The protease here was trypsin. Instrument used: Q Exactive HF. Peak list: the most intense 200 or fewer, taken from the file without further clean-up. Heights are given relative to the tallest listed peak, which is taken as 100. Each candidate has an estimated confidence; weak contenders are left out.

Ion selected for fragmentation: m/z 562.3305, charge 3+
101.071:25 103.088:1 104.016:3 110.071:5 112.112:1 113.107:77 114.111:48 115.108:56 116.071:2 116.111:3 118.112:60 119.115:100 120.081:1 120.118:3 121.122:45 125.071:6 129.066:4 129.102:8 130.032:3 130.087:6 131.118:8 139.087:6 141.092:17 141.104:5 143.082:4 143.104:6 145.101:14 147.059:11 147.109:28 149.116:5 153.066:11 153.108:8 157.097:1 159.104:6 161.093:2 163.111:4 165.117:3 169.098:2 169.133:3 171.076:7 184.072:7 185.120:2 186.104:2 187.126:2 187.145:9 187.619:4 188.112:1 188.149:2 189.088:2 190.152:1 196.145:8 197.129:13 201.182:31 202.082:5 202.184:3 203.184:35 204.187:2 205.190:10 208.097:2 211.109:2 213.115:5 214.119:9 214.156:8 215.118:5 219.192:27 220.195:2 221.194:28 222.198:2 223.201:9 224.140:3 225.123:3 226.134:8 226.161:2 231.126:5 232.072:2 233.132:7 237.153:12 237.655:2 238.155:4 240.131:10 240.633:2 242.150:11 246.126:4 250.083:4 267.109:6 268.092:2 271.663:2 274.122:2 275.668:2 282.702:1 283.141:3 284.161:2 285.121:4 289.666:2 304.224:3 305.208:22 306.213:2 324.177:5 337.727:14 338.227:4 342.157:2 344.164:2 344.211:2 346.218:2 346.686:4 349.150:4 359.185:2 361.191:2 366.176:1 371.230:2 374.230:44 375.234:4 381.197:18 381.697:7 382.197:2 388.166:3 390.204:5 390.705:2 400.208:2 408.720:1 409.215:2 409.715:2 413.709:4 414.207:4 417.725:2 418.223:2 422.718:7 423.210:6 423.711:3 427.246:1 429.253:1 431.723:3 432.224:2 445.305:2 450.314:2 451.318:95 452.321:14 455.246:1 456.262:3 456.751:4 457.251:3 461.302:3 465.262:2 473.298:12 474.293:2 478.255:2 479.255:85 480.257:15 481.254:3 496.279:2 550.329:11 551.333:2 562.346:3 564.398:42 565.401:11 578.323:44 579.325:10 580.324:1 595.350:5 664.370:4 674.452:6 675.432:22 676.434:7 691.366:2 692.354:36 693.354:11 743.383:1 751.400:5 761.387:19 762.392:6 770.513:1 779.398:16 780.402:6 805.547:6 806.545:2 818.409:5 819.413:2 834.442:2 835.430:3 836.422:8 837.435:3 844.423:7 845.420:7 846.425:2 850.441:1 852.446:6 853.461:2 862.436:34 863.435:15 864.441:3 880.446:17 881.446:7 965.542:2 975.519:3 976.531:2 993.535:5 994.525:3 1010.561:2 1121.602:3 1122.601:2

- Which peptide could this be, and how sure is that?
  (itraq8)-C(pam)VNSTLQIK(itraq8), fairly high

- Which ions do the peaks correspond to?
  * 101.071 = immonium Q
* 113.107 = reporter
* 114.111 = reporter
* 115.108 = reporter
* 116.111 = reporter
* 118.112 = reporter
* 119.115 = reporter
* 120.118 = reporter
* 121.122 = reporter
* 226.161 = y1++
* 282.702 = y2++
* 451.318 = y1
* 452.321 = y1 13C
* 479.255 = b1
* 480.257 = b1 13C
* 550.329 = a2
* 551.333 = a2 13C
* 564.398 = y2
* 565.401 = y2 13C
* 578.323 = b2
* 579.325 = b2 13C
* 580.324 = b2 13C2
* 595.350 = y8-NH3++
* 664.370 = a3
* 674.452 = y3-H2O
* 675.432 = y3-NH3
* 676.434 = y3-NH3 13C
* 692.354 = b3
* 693.354 = b3 13C
* 751.400 = a4
* 761.387 = b4-H2O
* 762.392 = b4-H2O 13C
* 779.398 = b4
* 780.402 = b4 13C
* 805.547 = y4
* 806.545 = y4 13C
* 852.446 = a5
* 862.436 = b5-H2O
* 863.435 = b5-H2O 13C
* 864.441 = b5-H2O 13C2
* 880.446 = b5
* 881.446 = b5 13C
* 975.519 = b6-H2O
* 993.535 = b6
* 1121.602 = b7
* 1122.601 = b7 13C